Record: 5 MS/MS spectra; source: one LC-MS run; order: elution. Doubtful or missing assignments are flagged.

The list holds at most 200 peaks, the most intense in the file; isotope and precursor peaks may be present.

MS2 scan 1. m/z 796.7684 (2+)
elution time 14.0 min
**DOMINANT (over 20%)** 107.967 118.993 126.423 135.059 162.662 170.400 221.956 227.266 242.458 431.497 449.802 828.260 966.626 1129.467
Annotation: none
Candidates: unassigned
Observed mass: 1591.522 Da

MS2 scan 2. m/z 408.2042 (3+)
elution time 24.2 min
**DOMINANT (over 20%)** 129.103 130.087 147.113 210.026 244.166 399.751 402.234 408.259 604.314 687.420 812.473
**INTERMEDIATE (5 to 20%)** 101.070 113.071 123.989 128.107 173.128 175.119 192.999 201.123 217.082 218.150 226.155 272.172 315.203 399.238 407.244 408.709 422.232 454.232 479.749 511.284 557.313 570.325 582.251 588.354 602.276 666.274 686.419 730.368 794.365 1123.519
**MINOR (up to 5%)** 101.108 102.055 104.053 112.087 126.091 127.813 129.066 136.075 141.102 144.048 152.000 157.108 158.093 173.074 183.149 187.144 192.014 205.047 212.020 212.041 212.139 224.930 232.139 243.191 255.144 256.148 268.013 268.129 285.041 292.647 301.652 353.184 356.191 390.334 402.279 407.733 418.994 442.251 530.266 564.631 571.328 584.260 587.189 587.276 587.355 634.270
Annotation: 147.113 y1 | 666.274 y5 | 794.365 y6 | 454.232 y7^2+ | 1123.519 y9 | 201.123 b2 | 129.103 y1-H2O | 130.087 y1-NH3 | 602.276 y5-CH4SO | 730.368 y6-CH4SO | 422.232 y7-CH4SO^2+ | 173.128 a2 | 101.108 immonium K | 102.055 immonium E | 104.053 immonium M
Candidates:
1) VTDLKENEM[Oxidation]K, probability 85%
2) anything else, probability 15%
Mods: oxidation on M9
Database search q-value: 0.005
Observed mass: 1221.591 Da
Residues whose order the peaks leave open: E6-M9

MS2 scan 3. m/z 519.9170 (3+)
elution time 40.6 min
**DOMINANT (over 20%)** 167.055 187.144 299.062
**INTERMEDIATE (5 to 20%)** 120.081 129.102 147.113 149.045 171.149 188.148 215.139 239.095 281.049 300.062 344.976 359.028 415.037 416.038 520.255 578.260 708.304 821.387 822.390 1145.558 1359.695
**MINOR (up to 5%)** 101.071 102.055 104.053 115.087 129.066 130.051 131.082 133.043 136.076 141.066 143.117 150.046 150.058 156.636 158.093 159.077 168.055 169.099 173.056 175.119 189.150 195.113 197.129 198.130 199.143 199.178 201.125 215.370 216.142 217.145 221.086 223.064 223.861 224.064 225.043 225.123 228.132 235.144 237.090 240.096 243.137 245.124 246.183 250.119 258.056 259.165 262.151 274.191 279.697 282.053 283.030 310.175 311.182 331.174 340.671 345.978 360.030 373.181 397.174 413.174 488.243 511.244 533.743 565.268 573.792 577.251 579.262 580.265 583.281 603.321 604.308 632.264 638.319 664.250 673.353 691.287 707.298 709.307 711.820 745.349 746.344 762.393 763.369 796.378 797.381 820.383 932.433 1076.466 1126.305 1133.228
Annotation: none
Candidates: unknown
Observed mass: 1556.729 Da

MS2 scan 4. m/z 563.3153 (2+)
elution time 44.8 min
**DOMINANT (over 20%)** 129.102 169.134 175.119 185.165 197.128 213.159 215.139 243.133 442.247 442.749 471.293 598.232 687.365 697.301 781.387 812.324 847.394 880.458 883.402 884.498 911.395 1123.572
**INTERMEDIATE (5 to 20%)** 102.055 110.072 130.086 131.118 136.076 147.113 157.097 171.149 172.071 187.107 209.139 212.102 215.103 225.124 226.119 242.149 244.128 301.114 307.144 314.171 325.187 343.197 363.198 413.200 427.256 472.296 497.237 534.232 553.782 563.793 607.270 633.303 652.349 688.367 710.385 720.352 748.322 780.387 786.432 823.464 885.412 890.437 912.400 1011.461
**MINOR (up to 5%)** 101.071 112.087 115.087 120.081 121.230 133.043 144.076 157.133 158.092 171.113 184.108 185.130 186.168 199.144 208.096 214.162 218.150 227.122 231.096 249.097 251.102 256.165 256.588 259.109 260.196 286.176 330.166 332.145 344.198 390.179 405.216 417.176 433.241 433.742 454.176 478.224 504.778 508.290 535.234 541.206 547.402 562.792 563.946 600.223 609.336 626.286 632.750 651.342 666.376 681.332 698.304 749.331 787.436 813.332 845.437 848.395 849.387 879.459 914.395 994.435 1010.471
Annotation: 147.113 y1 | 260.196 y2 | 471.293 y4 | 687.365 y6 | 786.432 y7 | 442.247 y8^2+ | 243.133 b2 | 129.102 y1-H2O | 130.086 y1-NH3 | 433.241 y8-H2O^2+ | 225.124 b2-H2O | 215.139 a2 | 102.055 immonium E | 472.296 y4 13C | 688.367 y6 13C | 787.436 y7 13C
Candidates:
1) IEPVTDPNLK, probability 75%
2) anything else, probability 25%
Observed mass: 1124.616 Da
Probable second peptide in the scan: LVVDVGSM[Oxidation]C[Carbamidomethyl]K [z=2] - 213.159 b2 | 307.144 y2 | 427.256 b4 | 454.176 y3 | 541.206 y4 | 598.232 y5 | 697.301 y6 | 812.324 y7 | 911.395 y8

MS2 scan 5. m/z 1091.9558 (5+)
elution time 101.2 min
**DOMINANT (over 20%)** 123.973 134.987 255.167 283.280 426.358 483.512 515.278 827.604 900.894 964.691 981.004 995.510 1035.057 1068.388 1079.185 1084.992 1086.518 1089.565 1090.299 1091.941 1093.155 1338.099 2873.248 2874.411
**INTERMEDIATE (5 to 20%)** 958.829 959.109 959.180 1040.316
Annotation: none
Candidates: no reliable match
Observed mass: 5454.743 Da

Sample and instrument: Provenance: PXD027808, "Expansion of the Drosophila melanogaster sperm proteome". Sample: Drosophila melanogaster. Experimental condition: strain: w1118; material: sperm from seminal vesicles; time: 7 days old; medium: cornmeal medium. The digesting enzyme was trypsin. Mass spectrometer used: Q Exactive.